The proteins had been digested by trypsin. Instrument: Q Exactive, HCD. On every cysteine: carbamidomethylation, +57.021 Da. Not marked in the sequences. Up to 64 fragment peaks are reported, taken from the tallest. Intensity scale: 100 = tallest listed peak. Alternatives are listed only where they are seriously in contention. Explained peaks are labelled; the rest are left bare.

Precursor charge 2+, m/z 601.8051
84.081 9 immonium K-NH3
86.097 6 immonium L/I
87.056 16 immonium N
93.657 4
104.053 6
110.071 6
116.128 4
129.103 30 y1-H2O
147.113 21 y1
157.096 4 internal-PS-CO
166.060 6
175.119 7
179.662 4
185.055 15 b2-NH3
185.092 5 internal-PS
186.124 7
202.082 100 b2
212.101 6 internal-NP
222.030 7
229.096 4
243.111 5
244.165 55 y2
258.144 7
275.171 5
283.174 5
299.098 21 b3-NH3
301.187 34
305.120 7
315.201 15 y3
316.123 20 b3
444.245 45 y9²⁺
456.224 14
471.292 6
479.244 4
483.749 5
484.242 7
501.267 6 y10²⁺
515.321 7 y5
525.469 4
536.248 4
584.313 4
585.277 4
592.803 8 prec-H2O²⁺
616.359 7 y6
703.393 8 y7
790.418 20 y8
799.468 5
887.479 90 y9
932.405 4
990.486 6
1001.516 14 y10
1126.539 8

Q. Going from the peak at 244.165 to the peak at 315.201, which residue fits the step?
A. Subtraction gives 71.036, which matches the residue mass of alanine (A) (71.037).

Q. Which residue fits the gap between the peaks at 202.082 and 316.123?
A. The spacing of 114.041 matches asparagine (N), whose residue mass is 114.043.

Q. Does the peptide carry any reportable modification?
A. The answer is no.

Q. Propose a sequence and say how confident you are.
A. SNNPSSTSLAPK
Reliability: 0.99

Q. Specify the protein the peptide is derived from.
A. non-specific serine/threonine protein kinase (PSYICH_LOCUS4557, A0A9P0CR31), residues 8532 to 8543.